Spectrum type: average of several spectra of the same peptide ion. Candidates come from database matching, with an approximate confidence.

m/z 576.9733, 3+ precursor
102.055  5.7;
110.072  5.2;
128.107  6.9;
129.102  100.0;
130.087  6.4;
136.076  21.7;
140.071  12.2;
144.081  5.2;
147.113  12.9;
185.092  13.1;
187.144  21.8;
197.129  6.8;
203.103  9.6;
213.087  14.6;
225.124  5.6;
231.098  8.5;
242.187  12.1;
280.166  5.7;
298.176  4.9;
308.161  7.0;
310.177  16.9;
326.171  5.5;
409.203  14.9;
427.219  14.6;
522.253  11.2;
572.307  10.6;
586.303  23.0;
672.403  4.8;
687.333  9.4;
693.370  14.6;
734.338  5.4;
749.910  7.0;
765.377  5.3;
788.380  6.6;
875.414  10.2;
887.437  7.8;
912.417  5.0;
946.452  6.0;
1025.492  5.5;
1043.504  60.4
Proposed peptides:
* ETITLKPASTDYVYK (firm)
Modified residues: none
Molecular formula: C79H125N17O26
Share of listed intensity explained: 74%
Cleavages seen: 11 of 14
Marked peaks:
102.055  5.7 = a1+;
110.072  5.2 = ?;
128.107  6.9 = ?;
129.102  100.0 = y1-H2O+;
130.087  6.4 = y1-NH3+;
136.076  21.7 = immonium Y;
140.071  12.2 = ?;
144.081  5.2 = ?;
147.113  12.9 = y1+;
185.092  13.1 = ?;
187.144  21.8 = ?;
197.129  6.8 = ?;
203.103  9.6 = a2+;
213.087  14.6 = b2-H2O+;
225.124  5.6 = ?;
231.098  8.5 = b2+;
242.187  12.1 = int. LK;
280.166  5.7 = ?;
298.176  4.9 = ?;
308.161  7.0 = ?;
310.177  16.9 = y2+;
326.171  5.5 = b3-H2O+;
409.203  14.9 = ?;
427.219  14.6 = b4-H2O+;
522.253  11.2 = y9++;
572.307  10.6 = y4+;
586.303  23.0 = y10++;
672.403  4.8 = ?;
687.333  9.4 = y5+;
693.370  14.6 = y12++;
734.338  5.4 = ?;
749.910  7.0 = y13++;
765.377  5.3 = ?;
788.380  6.6 = y6+;
875.414  10.2 = y7+;
887.437  7.8 = ?;
912.417  5.0 = ?;
946.452  6.0 = y8+;
1025.492  5.5 = y9-H2O+;
1043.504  60.4 = y9+

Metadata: Organism: Escherichia coli. The fragments were produced by HCD.